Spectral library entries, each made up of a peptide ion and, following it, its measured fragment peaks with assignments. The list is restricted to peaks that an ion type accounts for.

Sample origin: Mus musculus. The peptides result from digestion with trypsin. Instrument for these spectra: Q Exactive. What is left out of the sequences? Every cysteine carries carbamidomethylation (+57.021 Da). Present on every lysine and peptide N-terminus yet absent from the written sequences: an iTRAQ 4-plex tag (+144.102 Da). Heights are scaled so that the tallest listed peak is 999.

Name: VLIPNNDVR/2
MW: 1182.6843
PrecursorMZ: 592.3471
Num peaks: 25
145.109 394 cleaved tag
158.093 54 y1-NH3
175.119 304 y1
212.103 62 internal PN
216.183 128 a1
244.178 299 b1
257.161 60 y2-NH3
274.187 999 y2
326.146 50 internal PNN
329.267 35 a2
344.120 29 internal NND
357.262 454 b2
389.212 23 y3
441.173 193 internal PNND
442.351 86 a3
470.346 185 b3
486.230 29 y4-NH3
540.242 52 internal PNNDV
600.274 43 y5-NH3
617.299 33 y5
697.327 145 y6-NH3
714.353 857 y6
810.412 25 y7-NH3
827.438 181 y7
940.522 373 y8
Confidence in the match: secure

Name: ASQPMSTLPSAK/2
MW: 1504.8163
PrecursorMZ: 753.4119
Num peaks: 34
145.108 169 cleaved tag
188.150 118 a1
201.106 55 internal PM-CO
216.098 20 internal SQ
216.146 159 b1
229.100 64 internal PM
275.183 29 a2
285.168 62 b2-H2O
291.215 298 y1
298.121 29 internal PMS-H2O
303.178 143 b2
316.132 61 internal PMS
362.252 241 y2
403.242 191 a3
413.226 133 b3-H2O
417.180 51 internal PMST
431.237 406 b3
431.273 35 y3-H2O
449.284 125 y3
528.288 26 b4
528.327 64 y4-H2O
530.266 24 internal PMSTL
546.337 999 y4
631.336 24 a5
659.331 51 b5
659.422 120 y5
728.352 30 b6-H2O
746.364 21 b6
760.469 43 y6
829.402 50 b7-H2O
847.498 71 y7
942.490 21 b8-H2O
978.544 28 y8
1075.594 112 y9
Confidence in the match: secure

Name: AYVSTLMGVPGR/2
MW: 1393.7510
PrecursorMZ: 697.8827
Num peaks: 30
112.087 64 imm. R-NH3
136.076 124 imm. Y
145.108 347 cleaved tag
155.081 65 internal PG
158.092 122 y1-NH3
175.119 540 y1
188.150 288 a1
215.113 62 y2-NH3
216.146 547 b1
232.140 71 y2
312.166 596 y3-NH3
329.193 510 y3
351.215 135 a2
379.210 627 b2
450.284 201 a3
478.278 378 b3
485.283 253 y5
547.300 140 b4-H2O
565.313 116 b4
616.324 249 y6
648.348 203 b5-H2O
666.359 95 b5
729.408 209 y7
761.431 125 b6-H2O
779.443 69 b6
830.455 270 y8
917.487 999 y9
967.504 71 b8
1016.555 435 y10
1179.619 528 y11
Confidence in the match: secure